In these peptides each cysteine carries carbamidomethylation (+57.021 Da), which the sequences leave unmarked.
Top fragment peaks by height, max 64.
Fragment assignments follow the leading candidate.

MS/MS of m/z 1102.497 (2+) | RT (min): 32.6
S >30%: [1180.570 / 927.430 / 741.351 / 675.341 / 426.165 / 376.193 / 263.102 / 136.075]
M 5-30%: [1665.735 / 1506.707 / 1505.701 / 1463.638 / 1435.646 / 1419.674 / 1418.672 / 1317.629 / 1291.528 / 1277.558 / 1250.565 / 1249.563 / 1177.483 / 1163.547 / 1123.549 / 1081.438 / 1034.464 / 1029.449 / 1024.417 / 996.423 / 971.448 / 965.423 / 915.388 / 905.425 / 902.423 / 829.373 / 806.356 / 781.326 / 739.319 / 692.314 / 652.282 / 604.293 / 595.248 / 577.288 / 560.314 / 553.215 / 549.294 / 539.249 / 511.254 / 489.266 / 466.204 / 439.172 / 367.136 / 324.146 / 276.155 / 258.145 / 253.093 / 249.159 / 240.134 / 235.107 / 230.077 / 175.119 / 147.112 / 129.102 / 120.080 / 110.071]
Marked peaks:
ion	m/z
imm(Y)	136.075
b3	426.165
y10	1180.570
b2	263.102
y6	741.351
y7	927.430
y5	604.293
y11	1317.629
imm(H)	110.071
y4	489.266
y9	1123.549
y2-H2O	258.145
b11	1277.558
b9	1081.438
y2	276.155
y14	1665.735
internal HDN	367.136
b15++	915.388
a4	511.254
internal HDNV	466.204
y13 M+1	1506.707
a8	996.423
b4	539.249
b8	1024.417
y10-NH3	1163.547
imm(F)	120.080
y13	1505.701
y12 M+1	1419.674
b17++	1029.449
internal WHD	439.172
b12	1463.638
y12	1418.672
a12	1435.646
a11 M+1	1250.565
internal HD	253.093
y16++	971.448
internal DN	230.077
a2	235.107
a11	1249.563
y1	147.112
internal WHDN	553.215
y1-H2O	129.102
internal WH	324.146
Shortlist:
#1 FDYICSTHGPVWHDNVEK, very strong, 99%
Mods: only the fixed ones
Elemental formula: C99H138N26O30S
Calculated monoisotopic mass: 2202.9793 Da
Explained intensity: 75%
Measured neutral mass: 2202.979 Da
Order not fixed by the main ion series: F1-D2, P10-V11

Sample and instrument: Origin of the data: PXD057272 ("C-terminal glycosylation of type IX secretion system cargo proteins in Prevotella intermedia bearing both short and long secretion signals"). Material from Prevotella intermedia ATCC 25611 = DSM 20706 was analysed. The sample: strain: ATCC 25611; medium: brain-heart infusion and tryptic soy broth with hemin, vitamin K and cysteine; time: 24 h growth. Protease used: trypsin. Instrument = Orbitrap Fusion Lumos.